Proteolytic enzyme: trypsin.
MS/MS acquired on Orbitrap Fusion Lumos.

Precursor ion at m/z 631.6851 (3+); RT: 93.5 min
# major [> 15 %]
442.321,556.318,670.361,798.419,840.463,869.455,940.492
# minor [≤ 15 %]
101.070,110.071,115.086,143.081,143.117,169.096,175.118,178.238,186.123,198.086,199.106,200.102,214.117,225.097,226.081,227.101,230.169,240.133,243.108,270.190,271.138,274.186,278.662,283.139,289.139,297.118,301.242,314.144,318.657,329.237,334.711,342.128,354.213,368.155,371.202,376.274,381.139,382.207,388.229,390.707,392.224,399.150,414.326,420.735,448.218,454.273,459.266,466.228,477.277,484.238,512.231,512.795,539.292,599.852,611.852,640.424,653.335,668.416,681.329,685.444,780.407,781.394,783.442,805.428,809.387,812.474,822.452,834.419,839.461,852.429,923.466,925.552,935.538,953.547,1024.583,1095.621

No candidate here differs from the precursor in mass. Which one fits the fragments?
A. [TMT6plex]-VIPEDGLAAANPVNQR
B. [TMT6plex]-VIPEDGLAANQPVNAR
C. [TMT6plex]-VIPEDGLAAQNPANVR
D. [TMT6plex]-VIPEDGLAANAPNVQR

C, i.e. [TMT6plex]-VIPEDGLAAQNPANVR. Matching b and y ions: 12 for A, 15 for B, 18 for C and 12 for D.

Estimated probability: 99%
Peak annotations: 101.070 imm. Q, 115.086 AA-CO internal, 143.081 AA internal, 169.096 PA internal, 175.118 y(1), 186.123 NV-CO internal, 199.106 PE-CO internal, 200.102 AQ internal, 214.117 NV internal, 227.101 PE internal, 230.169 cleaved tag, 243.108 QN internal, 271.138 AAQ internal, 274.186 y(2), 278.662 y(5)++, 283.139 NPA internal, 301.242 a(1), 314.144 AQN internal, 329.237 b(1), 342.128 PED internal, 371.202 y(3)-NH3, 382.207 PANV internal, 388.229 y(3), 399.150 PEDG internal, 414.326 a(2), 442.321 b(2), 459.266 y(4), 512.231 PEDGL internal, 539.292 y(5)-NH3, 556.318 y(5), 640.424 a(4), 653.335 y(6)-NH3, 668.416 b(4), 670.361 y(6), 781.394 y(7)-NH3, 783.442 b(5), 798.419 y(7), 812.474 a(6), 822.452 b(6)-H2O, 840.463 b(6), 852.429 y(8)-NH3, 869.455 y(8), 923.466 y(9)-NH3, 925.552 a(7), 935.538 b(7)-H2O, 940.492 y(9), 953.547 b(7), 1024.583 b(8), 1095.621 b(9)